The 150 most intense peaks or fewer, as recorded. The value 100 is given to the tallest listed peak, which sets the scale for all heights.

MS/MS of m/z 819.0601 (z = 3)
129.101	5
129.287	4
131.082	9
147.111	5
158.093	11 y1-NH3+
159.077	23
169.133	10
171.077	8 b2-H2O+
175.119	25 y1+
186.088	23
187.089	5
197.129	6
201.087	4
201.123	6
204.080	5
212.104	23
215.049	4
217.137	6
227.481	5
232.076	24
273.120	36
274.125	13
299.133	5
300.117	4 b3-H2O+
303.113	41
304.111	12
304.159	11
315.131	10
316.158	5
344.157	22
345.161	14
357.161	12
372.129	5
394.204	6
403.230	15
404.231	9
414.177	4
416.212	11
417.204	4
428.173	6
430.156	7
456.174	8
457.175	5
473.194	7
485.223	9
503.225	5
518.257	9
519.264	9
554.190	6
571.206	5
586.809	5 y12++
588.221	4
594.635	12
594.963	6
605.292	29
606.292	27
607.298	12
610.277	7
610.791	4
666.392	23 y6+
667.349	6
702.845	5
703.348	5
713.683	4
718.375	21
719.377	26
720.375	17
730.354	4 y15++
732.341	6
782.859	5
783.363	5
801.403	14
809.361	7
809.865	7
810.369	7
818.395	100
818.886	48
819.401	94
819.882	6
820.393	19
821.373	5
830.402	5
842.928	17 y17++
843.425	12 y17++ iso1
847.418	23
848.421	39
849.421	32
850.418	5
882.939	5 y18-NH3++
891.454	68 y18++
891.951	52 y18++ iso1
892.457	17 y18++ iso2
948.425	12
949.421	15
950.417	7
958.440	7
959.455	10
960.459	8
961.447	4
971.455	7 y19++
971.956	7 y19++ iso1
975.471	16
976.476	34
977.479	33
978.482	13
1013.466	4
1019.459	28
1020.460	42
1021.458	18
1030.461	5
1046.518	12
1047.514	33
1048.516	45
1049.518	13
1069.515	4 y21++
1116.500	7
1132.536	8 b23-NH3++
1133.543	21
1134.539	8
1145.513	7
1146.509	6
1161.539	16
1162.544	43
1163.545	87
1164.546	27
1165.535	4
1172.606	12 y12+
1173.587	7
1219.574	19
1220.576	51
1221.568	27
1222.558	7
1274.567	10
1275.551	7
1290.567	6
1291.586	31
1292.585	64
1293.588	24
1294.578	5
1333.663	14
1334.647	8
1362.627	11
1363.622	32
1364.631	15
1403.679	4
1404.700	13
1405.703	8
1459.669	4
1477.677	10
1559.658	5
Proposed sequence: STEPVC(cam)PPQGTEPTGGGHPPISPR (0.90)
Modified residues: carbamidomethylation on C6
Theoretical neutral mass: 2454.1598 Da
Mass error: -0.5 ppm
Share of listed intensity explained: 12%
Cleavages seen: 8 of 23
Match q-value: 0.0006
Protein: Desmoglein-1 (DSG1, Q03763)
Location: 785-808
Stretches of unproven order: S1-E3, P4-V5, P8-Q9, G10-E12, P13-H18, P19-P23

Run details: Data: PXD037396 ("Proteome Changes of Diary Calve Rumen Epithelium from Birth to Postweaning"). The sample was taken from Bos taurus. Experimental condition: strain: Holstein; material: rumen epithelium. Digest: trypsin. Acquisition: HCD on Q Exactive HF.